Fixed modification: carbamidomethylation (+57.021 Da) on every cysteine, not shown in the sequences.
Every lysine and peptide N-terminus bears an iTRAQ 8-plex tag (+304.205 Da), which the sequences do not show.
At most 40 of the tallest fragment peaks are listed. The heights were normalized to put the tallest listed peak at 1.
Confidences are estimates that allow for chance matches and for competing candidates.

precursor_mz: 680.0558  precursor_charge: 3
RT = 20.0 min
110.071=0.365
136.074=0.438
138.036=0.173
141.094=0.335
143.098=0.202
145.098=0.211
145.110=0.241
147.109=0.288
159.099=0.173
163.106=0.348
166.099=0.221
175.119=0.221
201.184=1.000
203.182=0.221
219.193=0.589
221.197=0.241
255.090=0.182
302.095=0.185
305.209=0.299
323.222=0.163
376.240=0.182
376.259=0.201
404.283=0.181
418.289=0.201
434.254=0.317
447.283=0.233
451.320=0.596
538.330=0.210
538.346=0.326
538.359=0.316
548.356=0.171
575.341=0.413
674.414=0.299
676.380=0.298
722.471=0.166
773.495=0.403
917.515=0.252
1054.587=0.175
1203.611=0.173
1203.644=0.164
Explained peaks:
418.289	y5^2
447.283	b2
451.320	y1
538.346	y2
575.341	b3
674.414	b4
722.471	y4
773.495	b5
1203.611	b9
Best match: AAQVVN[Deamidated]DAEIALSK
Conf.: 85%
Molecular formula: C75[13C]14H152N22[15N]2O29
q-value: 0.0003
Stretches of unproven order: A1-A2, N6-E9, A11-L12

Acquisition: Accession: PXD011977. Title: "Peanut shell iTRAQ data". The biological material was derived from Arachis hypogaea. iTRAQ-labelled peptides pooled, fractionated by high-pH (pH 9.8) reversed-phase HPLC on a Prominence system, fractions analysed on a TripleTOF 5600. Experimental condition: run type: fraction series; material: shell; extract: high-pH reversed-phase peptide fraction; itraq channels: mixed treatment conditions. Protein cleavage by trypsin. Measurements were performed with TripleTOF 5600 as the instrument.